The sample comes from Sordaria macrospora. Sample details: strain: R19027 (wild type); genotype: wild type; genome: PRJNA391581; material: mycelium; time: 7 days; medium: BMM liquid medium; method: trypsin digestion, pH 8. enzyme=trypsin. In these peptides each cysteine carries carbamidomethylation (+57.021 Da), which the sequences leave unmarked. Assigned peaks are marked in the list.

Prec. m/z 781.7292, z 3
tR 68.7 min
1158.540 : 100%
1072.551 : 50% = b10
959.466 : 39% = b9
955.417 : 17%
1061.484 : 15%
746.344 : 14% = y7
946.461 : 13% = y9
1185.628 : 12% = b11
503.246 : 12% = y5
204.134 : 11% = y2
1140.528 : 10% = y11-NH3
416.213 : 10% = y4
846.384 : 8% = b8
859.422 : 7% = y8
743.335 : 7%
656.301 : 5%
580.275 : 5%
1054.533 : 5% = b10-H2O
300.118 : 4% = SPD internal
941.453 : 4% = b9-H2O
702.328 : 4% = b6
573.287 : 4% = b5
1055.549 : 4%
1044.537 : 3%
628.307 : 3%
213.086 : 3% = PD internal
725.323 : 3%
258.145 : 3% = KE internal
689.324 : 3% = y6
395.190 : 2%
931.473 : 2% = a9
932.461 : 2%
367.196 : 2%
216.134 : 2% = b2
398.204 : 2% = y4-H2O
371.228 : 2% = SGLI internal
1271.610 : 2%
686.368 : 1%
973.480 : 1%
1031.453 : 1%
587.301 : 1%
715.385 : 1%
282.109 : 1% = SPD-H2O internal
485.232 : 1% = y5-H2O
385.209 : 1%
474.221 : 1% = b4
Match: SKEEVESGLIIPNSLGWSPDGK via the M+1 peak
P(correct): 90%
Molecular formula: C103H164N26O36
Bonds covered: 15 of 21
Measured neutral mass: 2342.166 Da (M+1 peak)
Stretches of unproven order: S1-K2, S7-G8, P12-N13, P19-D20, G21-K22